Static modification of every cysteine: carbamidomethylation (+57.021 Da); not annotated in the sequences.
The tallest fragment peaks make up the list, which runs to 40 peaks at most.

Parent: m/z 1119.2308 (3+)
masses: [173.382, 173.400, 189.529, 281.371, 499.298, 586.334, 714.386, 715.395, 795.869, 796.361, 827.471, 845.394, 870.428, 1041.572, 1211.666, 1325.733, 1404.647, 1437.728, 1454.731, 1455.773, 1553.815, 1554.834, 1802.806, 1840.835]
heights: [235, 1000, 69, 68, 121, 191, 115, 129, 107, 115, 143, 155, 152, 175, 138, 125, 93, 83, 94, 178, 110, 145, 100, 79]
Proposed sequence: REAVEDAVQENYEGVIVENGLDVIQSPNLR
ID confidence: 90%
Also possible: none
Calculated mass: 3354.6692 Da
Bond coverage: 13 of 29
Source protein: Trigger factor (tig, A0A0D8FY46)
Organism: Ferrimicrobium acidiphilum
Measured neutral mass: 3354.671 Da
Residues whose order the peaks leave open: R1-V8, Q9-Y12, E13-G14, G20-L21, D22-V23, P27-R30
Ion assignments: 499.30: y4, 586.33: y5, 714.39: y6, 795.87: b14(2+), 827.47: y7, 845.39: b15(2+), 870.43: b8, 1041.57: y9, 1211.67: y11, 1325.73: y12, 1404.65: b12, 1437.73: y13-17, 1454.73: y13, 1553.82: y14

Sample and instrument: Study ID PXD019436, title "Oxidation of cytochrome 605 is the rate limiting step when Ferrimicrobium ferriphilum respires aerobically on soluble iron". The biological source of the sample is Ferrimicrobium acidiphilum DSM 19497. Sample details: run type: fraction series; strain: DSM 19497; material: cells; fraction: basic reverse phase fraction 08. The protease here was trypsin. Instrument used: Orbitrap Fusion. Fragmentation used: HCD.